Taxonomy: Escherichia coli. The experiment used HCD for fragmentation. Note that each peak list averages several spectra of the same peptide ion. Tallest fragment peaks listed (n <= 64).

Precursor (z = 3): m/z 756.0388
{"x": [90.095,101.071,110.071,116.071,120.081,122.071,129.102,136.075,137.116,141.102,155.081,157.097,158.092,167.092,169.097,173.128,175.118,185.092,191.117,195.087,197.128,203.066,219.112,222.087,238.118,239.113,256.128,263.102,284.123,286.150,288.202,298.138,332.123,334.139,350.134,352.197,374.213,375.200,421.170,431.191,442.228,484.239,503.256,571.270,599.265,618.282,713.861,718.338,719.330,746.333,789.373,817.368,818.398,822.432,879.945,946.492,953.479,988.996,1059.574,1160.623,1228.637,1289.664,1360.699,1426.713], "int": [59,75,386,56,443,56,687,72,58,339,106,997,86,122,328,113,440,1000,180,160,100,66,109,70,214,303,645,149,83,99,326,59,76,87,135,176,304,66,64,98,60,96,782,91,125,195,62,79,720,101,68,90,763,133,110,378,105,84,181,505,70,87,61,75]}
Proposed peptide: SPAFDSIM[+57.0215]AETLKVTDEAQR
Reliability: 95%
Cleavages seen: 14 of 19 | Protein match: Periplasmic oligopeptide-binding protein OppA (oppA, P23843) | Species: Escherichia coli | Order taken from the database: S1-P2, F4-I7, A18-Q19
Identified fragments: b2 185.092, a2 157.097, y4 503.256, y7 818.398, y6 719.330, b3 256.128, y10 1160.623, imm F 120.081, y1 175.118, y8 946.492, int. PA-CO 141.102, int. PA 169.097, y3 374.213, b3-H2O 238.118, y5 618.282, y9 1059.574, int. AF-CO 191.117, int. FD 263.102, int. FDS 350.134, int. AF 219.112, y2-NH3 286.150, int. PAFD 431.191, int. AFD 334.139, y11 1289.664, y1-NH3 158.092, b7 718.338, int. FDS-H2O 332.123, imm Q 101.071, int. DS 203.066, int. AFDS 421.170, y12 1360.699